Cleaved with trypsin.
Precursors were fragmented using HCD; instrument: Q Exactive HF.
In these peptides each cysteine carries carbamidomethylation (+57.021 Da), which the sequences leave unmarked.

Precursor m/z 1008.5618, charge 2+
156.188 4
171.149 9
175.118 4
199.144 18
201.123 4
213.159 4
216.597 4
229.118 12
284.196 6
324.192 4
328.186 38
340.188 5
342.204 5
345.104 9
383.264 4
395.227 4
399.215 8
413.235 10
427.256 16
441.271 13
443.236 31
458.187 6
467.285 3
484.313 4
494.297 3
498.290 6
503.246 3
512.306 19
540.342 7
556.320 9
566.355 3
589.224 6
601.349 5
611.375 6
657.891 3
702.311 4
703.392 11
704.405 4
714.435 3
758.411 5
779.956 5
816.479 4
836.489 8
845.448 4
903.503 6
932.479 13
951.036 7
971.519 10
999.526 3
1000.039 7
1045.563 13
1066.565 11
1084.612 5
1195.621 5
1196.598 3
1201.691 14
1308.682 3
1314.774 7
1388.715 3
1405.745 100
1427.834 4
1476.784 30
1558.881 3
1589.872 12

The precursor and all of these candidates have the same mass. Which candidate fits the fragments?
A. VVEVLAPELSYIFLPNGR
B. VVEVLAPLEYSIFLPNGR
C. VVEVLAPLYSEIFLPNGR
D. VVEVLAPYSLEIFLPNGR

Result: B, VVEVLAPLEYSIFLPNGR. Matched b and y ions by option: 15 for A, 17 for B, 15 for C and 14 for D.

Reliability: 0.99
Fragment assignments: 171.149 (a2), 175.118 (y1), 199.144 (b2), 201.123 (SI internal), 213.159 (VL internal), 229.118 (VE internal), 284.196 (VLA internal), 324.192 (EVL-H2O internal), 328.186 (b3), 340.188 (PLE internal), 342.204 (EVL internal), 427.256 (b4), 441.271 (VEVL internal), 443.236 (y4), 503.246 (PLEY internal), 540.342 (b5), 556.320 (y5), 611.375 (b6), 703.392 (y6), 816.479 (y7), 903.503 (y8), 1000.039 (precursor-NH3^2), 1066.565 (y9), 1195.621 (y10), 1308.682 (y11), 1388.715 (y12-NH3), 1405.745 (y12), 1476.784 (y13), 1589.872 (y14)